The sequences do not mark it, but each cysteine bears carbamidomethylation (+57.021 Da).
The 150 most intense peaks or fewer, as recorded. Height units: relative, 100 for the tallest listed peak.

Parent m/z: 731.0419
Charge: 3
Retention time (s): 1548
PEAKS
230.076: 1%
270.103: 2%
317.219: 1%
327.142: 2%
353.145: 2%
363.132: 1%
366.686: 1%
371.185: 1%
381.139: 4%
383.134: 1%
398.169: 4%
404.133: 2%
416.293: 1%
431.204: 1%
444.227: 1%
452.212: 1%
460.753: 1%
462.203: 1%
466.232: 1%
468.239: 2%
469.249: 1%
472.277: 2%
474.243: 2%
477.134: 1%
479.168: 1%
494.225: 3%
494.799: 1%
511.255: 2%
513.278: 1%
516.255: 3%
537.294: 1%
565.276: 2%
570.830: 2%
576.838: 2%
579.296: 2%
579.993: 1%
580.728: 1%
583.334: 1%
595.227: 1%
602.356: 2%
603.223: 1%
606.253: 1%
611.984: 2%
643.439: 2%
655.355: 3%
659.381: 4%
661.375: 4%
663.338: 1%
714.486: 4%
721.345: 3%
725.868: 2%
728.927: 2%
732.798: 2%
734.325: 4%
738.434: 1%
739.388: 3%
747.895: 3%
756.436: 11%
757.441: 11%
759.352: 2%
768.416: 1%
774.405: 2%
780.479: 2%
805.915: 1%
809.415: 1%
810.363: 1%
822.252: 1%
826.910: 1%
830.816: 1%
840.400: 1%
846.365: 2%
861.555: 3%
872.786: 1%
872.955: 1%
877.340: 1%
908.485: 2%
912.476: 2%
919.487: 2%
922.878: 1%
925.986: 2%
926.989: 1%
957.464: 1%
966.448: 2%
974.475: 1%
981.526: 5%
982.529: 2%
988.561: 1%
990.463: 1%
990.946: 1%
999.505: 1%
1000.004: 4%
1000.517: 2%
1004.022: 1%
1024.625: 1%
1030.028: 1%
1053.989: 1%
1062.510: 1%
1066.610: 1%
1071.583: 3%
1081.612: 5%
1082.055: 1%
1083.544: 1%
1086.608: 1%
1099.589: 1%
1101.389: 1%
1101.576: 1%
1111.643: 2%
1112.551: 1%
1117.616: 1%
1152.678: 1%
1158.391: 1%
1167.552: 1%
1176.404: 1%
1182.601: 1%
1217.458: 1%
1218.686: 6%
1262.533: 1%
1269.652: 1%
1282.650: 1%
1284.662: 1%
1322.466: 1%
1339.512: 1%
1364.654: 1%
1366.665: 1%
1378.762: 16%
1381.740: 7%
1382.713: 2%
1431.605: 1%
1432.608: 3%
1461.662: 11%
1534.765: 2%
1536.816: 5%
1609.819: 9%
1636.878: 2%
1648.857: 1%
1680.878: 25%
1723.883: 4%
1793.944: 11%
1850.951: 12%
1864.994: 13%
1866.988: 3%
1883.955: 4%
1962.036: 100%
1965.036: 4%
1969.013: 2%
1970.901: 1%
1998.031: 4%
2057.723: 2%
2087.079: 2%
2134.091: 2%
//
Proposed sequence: DNPALADIYTEHAHQVVVAK (fairly high, 85%) or another sequence or form (very low, 15%)
Mods: none | Formula: C97H151N27O31 | Monoisotopic mass: 2190.1069 Da | Error: -1.4 ppm | Share of listed intensity explained: 42% | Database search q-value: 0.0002 | Species: Homo sapiens | Termini: one end was not made by the enzyme | Residues the ladder does not order: D1-N2, Y9-T10, H12-A13, H14-V16, V18-K20
Ions assigned: y18 (1962.036) | y15 (1680.878) | y17 (1864.994) | y16 (1793.944) | y14 (1609.819) | y12 (1381.740) | y18 2+ (981.526) | b4-NH3 (381.139) | b4 (398.169) | y13 2+ (747.895) | y13-NH3 2+ (739.388) | b5-NH3 (494.225) | b5 (511.255) | y7 (780.479) | y9 (988.561) | y4 (416.293) | y3 (317.219) | b2 (230.076) | y10 (1117.616) | y10-H2O (1099.589) | y19-NH3 2+ (1030.028)

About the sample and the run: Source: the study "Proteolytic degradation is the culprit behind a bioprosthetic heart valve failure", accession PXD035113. Species sampled: Homo sapiens. Enzyme: trypsin. Which instrument? maXis.